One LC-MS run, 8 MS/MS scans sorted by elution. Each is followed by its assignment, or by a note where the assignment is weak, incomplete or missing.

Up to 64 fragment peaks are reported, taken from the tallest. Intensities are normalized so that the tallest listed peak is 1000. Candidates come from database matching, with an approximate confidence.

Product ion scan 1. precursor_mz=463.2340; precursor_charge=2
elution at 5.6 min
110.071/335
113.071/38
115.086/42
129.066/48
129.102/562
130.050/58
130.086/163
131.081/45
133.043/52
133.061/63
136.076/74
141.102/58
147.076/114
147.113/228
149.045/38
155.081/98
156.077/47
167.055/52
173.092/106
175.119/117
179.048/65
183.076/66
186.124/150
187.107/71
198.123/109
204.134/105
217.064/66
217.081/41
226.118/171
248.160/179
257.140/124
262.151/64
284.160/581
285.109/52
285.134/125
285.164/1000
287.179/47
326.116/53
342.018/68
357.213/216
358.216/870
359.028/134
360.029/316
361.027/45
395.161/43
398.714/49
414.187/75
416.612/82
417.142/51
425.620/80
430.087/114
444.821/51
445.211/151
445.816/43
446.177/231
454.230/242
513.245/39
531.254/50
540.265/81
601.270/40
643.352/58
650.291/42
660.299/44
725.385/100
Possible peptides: {"EAGKYETK": "fairly high"}
Calculated monoisotopic mass: 924.4553 Da
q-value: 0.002
Termini: one end was not made by the enzyme
Peak annotations:
110.071/335 "unknown"
113.071/38 "unknown"
115.086/42 "unknown"
129.066/48 "unknown"
129.102/562 "y1-H2O+"
130.050/58 "unknown"
130.086/163 "y1-NH3+"
131.081/45 "unknown"
133.043/52 "unknown"
133.061/63 "unknown"
136.076/74 "imm(Y)"
141.102/58 "unknown"
147.076/114 "unknown"
147.113/228 "y1+"
149.045/38 "unknown"
155.081/98 "unknown"
156.077/47 "unknown"
167.055/52 "unknown"
173.092/106 "a2+"
175.119/117 "unknown"
179.048/65 "unknown"
183.076/66 "b2-H2O+"
186.124/150 "unknown"
187.107/71 "unknown"
198.123/109 "unknown"
204.134/105 "unknown"
217.064/66 "unknown"
217.081/41 "unknown"
226.118/171 "unknown"
248.160/179 "y2+"
257.140/124 "unknown"
262.151/64 "unknown"
284.160/581 "unknown"
285.109/52 "unknown"
285.134/125 "unknown"
285.164/1000 "unknown"
287.179/47 "unknown"
326.116/53 "unknown"
342.018/68 "unknown"
357.213/216 "unknown"
358.216/870 "unknown"
359.028/134 "unknown"
360.029/316 "unknown"
361.027/45 "unknown"
395.161/43 "unknown"
398.714/49 "y7++"
414.187/75 "unknown"
416.612/82 "unknown"
417.142/51 "unknown"
425.620/80 "unknown"
430.087/114 "unknown"
444.821/51 "unknown"
445.211/151 "unknown"
445.816/43 "unknown"
446.177/231 "unknown"
454.230/242 "parent-H2O++"
513.245/39 "unknown"
531.254/50 "b5-H2O+"
540.265/81 "y4+"
601.270/40 "unknown"
643.352/58 "unknown"
650.291/42 "unknown"
660.299/44 "b6-H2O+"
725.385/100 "y6+"

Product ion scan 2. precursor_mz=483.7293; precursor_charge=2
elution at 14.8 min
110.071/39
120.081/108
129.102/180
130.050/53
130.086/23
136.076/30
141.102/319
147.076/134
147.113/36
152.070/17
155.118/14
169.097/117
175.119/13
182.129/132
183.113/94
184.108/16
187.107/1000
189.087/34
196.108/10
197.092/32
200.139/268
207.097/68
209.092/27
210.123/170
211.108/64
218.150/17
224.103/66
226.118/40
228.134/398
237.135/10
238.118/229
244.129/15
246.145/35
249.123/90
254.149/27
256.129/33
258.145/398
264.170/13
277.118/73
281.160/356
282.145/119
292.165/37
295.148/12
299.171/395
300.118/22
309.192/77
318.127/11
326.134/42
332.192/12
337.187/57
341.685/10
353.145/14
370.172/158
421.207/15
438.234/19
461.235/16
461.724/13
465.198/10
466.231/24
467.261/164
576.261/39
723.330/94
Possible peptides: {"DKFDENAK": "fairly high"}
Calculated monoisotopic mass: 965.4454 Da
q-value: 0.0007
Termini: one end was not made by the enzyme
Peak annotations:
110.071/39 "unknown"
120.081/108 "imm(F)"
129.102/180 "y1-H2O+"
130.050/53 "unknown"
130.086/23 "y1-NH3+"
136.076/30 "unknown"
141.102/319 "unknown"
147.076/134 "unknown"
147.113/36 "y1+"
152.070/17 "unknown"
155.118/14 "unknown"
169.097/117 "unknown"
175.119/13 "unknown"
182.129/132 "unknown"
183.113/94 "unknown"
184.108/16 "unknown"
187.107/1000 "unknown"
189.087/34 "unknown"
196.108/10 "unknown"
197.092/32 "unknown"
200.139/268 "y2-H2O+"
207.097/68 "unknown"
209.092/27 "unknown"
210.123/170 "unknown"
211.108/64 "unknown"
218.150/17 "y2+"
224.103/66 "unknown"
226.118/40 "b2-H2O+"
228.134/398 "unknown"
237.135/10 "unknown"
238.118/229 "unknown"
244.129/15 "b2+"
246.145/35 "unknown"
249.123/90 "unknown"
254.149/27 "unknown"
256.129/33 "unknown"
258.145/398 "unknown"
264.170/13 "unknown"
277.118/73 "unknown"
281.160/356 "unknown"
282.145/119 "unknown"
292.165/37 "unknown"
295.148/12 "unknown"
299.171/395 "unknown"
300.118/22 "unknown"
309.192/77 "unknown"
318.127/11 "unknown"
326.134/42 "unknown"
332.192/12 "y3+"
337.187/57 "unknown"
341.685/10 "unknown"
353.145/14 "unknown"
370.172/158 "unknown"
421.207/15 "unknown"
438.234/19 "unknown"
461.235/16 "y4+"
461.724/13 "unknown"
465.198/10 "unknown"
466.231/24 "unknown"
467.261/164 "unknown"
576.261/39 "y5+"
723.330/94 "y6+"

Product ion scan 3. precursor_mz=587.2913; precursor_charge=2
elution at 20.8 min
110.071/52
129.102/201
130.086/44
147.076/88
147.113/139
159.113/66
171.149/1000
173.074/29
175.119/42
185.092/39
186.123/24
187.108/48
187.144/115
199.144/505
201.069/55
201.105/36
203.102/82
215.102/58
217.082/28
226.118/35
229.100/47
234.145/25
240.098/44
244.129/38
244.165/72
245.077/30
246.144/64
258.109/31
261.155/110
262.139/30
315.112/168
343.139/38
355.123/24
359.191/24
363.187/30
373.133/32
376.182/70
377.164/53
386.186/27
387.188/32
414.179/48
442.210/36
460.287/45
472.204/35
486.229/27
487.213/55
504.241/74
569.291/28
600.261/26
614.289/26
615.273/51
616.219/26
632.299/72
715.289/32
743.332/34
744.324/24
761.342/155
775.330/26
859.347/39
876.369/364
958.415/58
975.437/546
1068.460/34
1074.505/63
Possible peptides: {"VVVDEQQDNK": "high"}
Calculated monoisotopic mass: 1172.5673 Da
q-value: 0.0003
Termini: one end was not made by the enzyme
Peak annotations:
110.071/52 "unknown"
129.102/201 "y1-H2O+"
130.086/44 "y1-NH3+"
147.076/88 "unknown"
147.113/139 "y1+"
159.113/66 "unknown"
171.149/1000 "a2+"
173.074/29 "unknown"
175.119/42 "unknown"
185.092/39 "unknown"
186.123/24 "unknown"
187.108/48 "internal VD-CO"
187.144/115 "unknown"
199.144/505 "b2+"
201.069/55 "unknown"
201.105/36 "unknown"
203.102/82 "unknown"
215.102/58 "internal VD"
217.082/28 "internal DE-CO"
226.118/35 "unknown"
229.100/47 "unknown"
234.145/25 "unknown"
240.098/44 "internal EQ-H2O"
244.129/38 "y2-NH3+"
244.165/72 "unknown"
245.077/30 "internal DE"
246.144/64 "unknown"
258.109/31 "internal EQ"
261.155/110 "y2+"
262.139/30 "unknown"
315.112/168 "unknown"
343.139/38 "unknown"
355.123/24 "internal DEQ-H2O"
359.191/24 "unknown"
363.187/30 "unknown"
373.133/32 "internal DEQ"
376.182/70 "y3+"
377.164/53 "unknown"
386.186/27 "unknown"
387.188/32 "unknown"
414.179/48 "unknown"
442.210/36 "unknown"
460.287/45 "unknown"
472.204/35 "internal VDEQ"
486.229/27 "y4-H2O+"
487.213/55 "y4-NH3+"
504.241/74 "y4+"
569.291/28 "unknown"
600.261/26 "unknown"
614.289/26 "y5-H2O+"
615.273/51 "y5-NH3+"
616.219/26 "unknown"
632.299/72 "y5+"
715.289/32 "unknown"
743.332/34 "y6-H2O+"
744.324/24 "unknown"
761.342/155 "y6+"
775.330/26 "unknown"
859.347/39 "y7-NH3+"
876.369/364 "y7+"
958.415/58 "y8-NH3+"
975.437/546 "y8+"
1068.460/34 "unknown"
1074.505/63 "y9+"

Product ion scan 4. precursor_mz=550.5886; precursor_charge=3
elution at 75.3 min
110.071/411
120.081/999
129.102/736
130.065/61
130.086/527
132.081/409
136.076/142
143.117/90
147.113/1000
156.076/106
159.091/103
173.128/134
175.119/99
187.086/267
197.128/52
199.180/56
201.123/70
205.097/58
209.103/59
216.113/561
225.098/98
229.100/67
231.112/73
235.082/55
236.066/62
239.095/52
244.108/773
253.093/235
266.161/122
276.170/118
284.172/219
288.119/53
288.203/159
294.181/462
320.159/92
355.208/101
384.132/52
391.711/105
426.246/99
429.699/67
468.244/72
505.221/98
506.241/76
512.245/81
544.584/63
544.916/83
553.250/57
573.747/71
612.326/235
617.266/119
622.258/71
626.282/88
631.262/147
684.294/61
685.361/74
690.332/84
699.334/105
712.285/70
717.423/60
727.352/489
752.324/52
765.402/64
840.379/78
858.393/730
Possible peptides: no confident match

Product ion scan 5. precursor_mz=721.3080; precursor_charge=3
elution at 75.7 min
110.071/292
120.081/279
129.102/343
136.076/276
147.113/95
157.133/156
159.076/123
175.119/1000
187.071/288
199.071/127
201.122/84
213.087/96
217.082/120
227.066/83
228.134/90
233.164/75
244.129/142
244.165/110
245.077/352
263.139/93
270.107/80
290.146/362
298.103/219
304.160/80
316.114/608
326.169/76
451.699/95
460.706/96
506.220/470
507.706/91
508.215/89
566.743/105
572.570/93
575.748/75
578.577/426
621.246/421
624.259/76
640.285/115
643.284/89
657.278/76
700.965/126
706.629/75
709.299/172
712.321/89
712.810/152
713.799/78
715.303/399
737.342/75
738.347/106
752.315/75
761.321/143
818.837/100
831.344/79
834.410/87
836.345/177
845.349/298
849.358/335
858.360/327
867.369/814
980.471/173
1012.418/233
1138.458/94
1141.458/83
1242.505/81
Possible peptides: {"EDALPDLKTEYEVDSEDR, carrying a calcium ion in place of two protons (+37.947 Da) at an undetermined site": "fairly high"}
Peak annotations:
110.071/292 "unknown"
120.081/279 "unknown"
129.102/343 "unknown"
136.076/276 "imm(Y)"
147.113/95 "unknown"
157.133/156 "unknown"
159.076/123 "internal DA-CO"
175.119/1000 "y1+"
187.071/288 "internal DA"
199.071/127 "unknown"
201.122/84 "unknown"
213.087/96 "unknown"
217.082/120 "a2+"
227.066/83 "b2-H2O+"
228.134/90 "unknown"
233.164/75 "unknown"
244.129/142 "unknown"
244.165/110 "unknown"
245.077/352 "b2+"
263.139/93 "unknown"
270.107/80 "unknown"
290.146/362 "y2+"
298.103/219 "b3-H2O+"
304.160/80 "unknown"
316.114/608 "b3+"
326.169/76 "unknown"
451.699/95 "b8-H2O++"
460.706/96 "b8++"
506.220/470 "y4+"
507.706/91 "unknown"
508.215/89 "unknown"
566.743/105 "b10-H2O++"
572.570/93 "unknown"
575.748/75 "b10++"
578.577/426 "unknown"
621.246/421 "y5+"
624.259/76 "unknown"
640.285/115 "unknown"
643.284/89 "unknown"
657.278/76 "b11++"
700.965/126 "unknown"
706.629/75 "unknown"
709.299/172 "unknown"
712.321/89 "unknown"
712.810/152 "unknown"
713.799/78 "unknown"
715.303/399 "parent-H2O+++"
737.342/75 "unknown"
738.347/106 "unknown"
752.315/75 "unknown"
761.321/143 "unknown"
818.837/100 "y13++"
831.344/79 "y7-H2O+"
834.410/87 "unknown"
836.345/177 "unknown"
845.349/298 "unknown"
849.358/335 "y7+"
858.360/327 "y14-H2O++"
867.369/814 "y14++"
980.471/173 "unknown"
1012.418/233 "y8+"
1138.458/94 "unknown"
1141.458/83 "y9+"
1242.505/81 "y10+"

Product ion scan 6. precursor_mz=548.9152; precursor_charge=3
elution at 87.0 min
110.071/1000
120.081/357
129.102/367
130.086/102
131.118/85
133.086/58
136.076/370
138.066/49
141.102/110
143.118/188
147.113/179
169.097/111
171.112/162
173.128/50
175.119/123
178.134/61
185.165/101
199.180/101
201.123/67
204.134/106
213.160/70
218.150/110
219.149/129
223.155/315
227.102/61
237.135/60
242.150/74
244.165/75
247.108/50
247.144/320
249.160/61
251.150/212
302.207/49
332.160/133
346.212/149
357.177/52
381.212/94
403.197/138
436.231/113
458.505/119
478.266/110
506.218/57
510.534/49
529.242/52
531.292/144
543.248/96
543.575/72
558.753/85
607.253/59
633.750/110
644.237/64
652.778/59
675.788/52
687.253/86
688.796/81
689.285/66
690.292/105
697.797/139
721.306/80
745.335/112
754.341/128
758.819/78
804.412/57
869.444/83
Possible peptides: unassigned

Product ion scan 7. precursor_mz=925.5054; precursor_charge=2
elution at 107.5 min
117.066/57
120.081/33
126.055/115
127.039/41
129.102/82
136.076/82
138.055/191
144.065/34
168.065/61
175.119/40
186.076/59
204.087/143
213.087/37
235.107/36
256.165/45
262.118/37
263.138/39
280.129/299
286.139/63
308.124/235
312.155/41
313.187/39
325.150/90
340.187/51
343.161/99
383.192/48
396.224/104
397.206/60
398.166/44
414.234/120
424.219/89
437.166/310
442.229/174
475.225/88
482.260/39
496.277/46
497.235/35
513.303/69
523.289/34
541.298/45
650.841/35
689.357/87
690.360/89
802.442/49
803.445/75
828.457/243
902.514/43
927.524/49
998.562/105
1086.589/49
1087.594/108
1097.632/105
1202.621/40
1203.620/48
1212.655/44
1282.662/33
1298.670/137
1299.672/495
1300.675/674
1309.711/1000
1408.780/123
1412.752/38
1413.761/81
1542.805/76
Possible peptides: {"EGVGVVPDVAVPAEAALTR": "high"}
Calculated monoisotopic mass: 1848.9945 Da
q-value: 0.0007
Termini: one end was not made by the enzyme
Peak annotations:
117.066/57 "unknown"
120.081/33 "unknown"
126.055/115 "unknown"
127.039/41 "unknown"
129.102/82 "unknown"
136.076/82 "unknown"
138.055/191 "unknown"
144.065/34 "unknown"
168.065/61 "unknown"
175.119/40 "y1+"
186.076/59 "unknown"
204.087/143 "unknown"
213.087/37 "unknown"
235.107/36 "unknown"
256.165/45 "internal VGV"
262.118/37 "unknown"
263.138/39 "unknown"
280.129/299 "unknown"
286.139/63 "b3+"
308.124/235 "unknown"
312.155/41 "internal VPD"
313.187/39 "internal GVGV"
325.150/90 "b4-H2O+"
340.187/51 "unknown"
343.161/99 "b4+"
383.192/48 "internal PDVA"
396.224/104 "unknown"
397.206/60 "internal VPAE"
398.166/44 "unknown"
414.234/120 "a5+"
424.219/89 "b5-H2O+"
437.166/310 "unknown"
442.229/174 "b5+"
475.225/88 "unknown"
482.260/39 "internal PDVAV"
496.277/46 "unknown"
497.235/35 "unknown"
513.303/69 "a6+"
523.289/34 "b6-H2O+"
541.298/45 "b6+"
650.841/35 "unknown"
689.357/87 "unknown"
690.360/89 "unknown"
802.442/49 "unknown"
803.445/75 "unknown"
828.457/243 "y8+"
902.514/43 "unknown"
927.524/49 "y9+"
998.562/105 "y10+"
1086.589/49 "unknown"
1087.594/108 "unknown"
1097.632/105 "y11+"
1202.621/40 "unknown"
1203.620/48 "unknown"
1212.655/44 "y12+"
1282.662/33 "unknown"
1298.670/137 "unknown"
1299.672/495 "unknown"
1300.675/674 "unknown"
1309.711/1000 "y13+"
1408.780/123 "y14+"
1412.752/38 "unknown"
1413.761/81 "unknown"
1542.805/76 "unknown"

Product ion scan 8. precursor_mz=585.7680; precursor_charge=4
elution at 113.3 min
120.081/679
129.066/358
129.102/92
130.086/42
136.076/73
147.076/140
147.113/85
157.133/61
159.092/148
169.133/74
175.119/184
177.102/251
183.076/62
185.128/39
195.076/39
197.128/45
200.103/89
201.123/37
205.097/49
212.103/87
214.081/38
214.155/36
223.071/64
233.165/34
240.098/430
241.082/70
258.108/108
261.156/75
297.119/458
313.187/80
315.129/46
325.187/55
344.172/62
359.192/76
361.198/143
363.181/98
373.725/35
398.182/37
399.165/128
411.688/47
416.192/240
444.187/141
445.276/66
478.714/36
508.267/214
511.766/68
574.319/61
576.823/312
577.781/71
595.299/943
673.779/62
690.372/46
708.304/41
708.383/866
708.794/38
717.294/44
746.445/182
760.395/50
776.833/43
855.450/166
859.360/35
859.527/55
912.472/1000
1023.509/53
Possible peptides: {"AQPVQVAEGSEPDSFWEALGGK with a calcium ion in place of two protons (+37.947 Da) (unlocalised)": "low"}
Peak annotations:
120.081/679 "imm(F)"
129.066/358 "unknown"
129.102/92 "y1-H2O+"
130.086/42 "y1-NH3+"
136.076/73 "unknown"
147.076/140 "unknown"
147.113/85 "y1+"
157.133/61 "unknown"
159.092/148 "imm(W)"
169.133/74 "unknown"
175.119/184 "unknown"
177.102/251 "unknown"
183.076/62 "b2-NH3+"
185.128/39 "unknown"
195.076/39 "unknown"
197.128/45 "unknown"
200.103/89 "b2+"
201.123/37 "unknown"
205.097/49 "unknown"
212.103/87 "unknown"
214.081/38 "unknown"
214.155/36 "unknown"
223.071/64 "unknown"
233.165/34 "unknown"
240.098/430 "unknown"
241.082/70 "unknown"
258.108/108 "unknown"
261.156/75 "y3+"
297.119/458 "unknown"
313.187/80 "unknown"
315.129/46 "unknown"
325.187/55 "unknown"
344.172/62 "unknown"
359.192/76 "unknown"
361.198/143 "unknown"
363.181/98 "unknown"
373.725/35 "unknown"
398.182/37 "unknown"
399.165/128 "unknown"
411.688/47 "unknown"
416.192/240 "unknown"
444.187/141 "unknown"
445.276/66 "y5+"
478.714/36 "unknown"
508.267/214 "unknown"
511.766/68 "unknown"
574.319/61 "y6+"
576.823/312 "unknown"
577.781/71 "unknown"
595.299/943 "unknown"
673.779/62 "unknown"
690.372/46 "unknown"
708.304/41 "unknown"
708.383/866 "unknown"
708.794/38 "unknown"
717.294/44 "unknown"
746.445/182 "unknown"
760.395/50 "y7+"
776.833/43 "unknown"
855.450/166 "unknown"
859.360/35 "y16++"
859.527/55 "unknown"
912.472/1000 "unknown"
1023.509/53 "unknown"

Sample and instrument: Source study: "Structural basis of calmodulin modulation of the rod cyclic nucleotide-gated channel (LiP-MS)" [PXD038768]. Origin (species): Bos taurus. Rod outer segments in LiP buffer, calmodulin titration, 5 min proteinase K or water, boiled, deoxycholate, TCEP/iodoacetamide, trypsin/Lys-C, C18 cleanup; Easy-nLC 1200 C18 120 min gradient, Orbitrap Exploris 480, 41-window DIA; pooled DDA for library. Sample conditions: material: rod outer segment membranes. Peptides were produced with trypsin as the protease. The measurements used Orbitrap Exploris 480 as the mass spectrometer and HCD for fragmentation.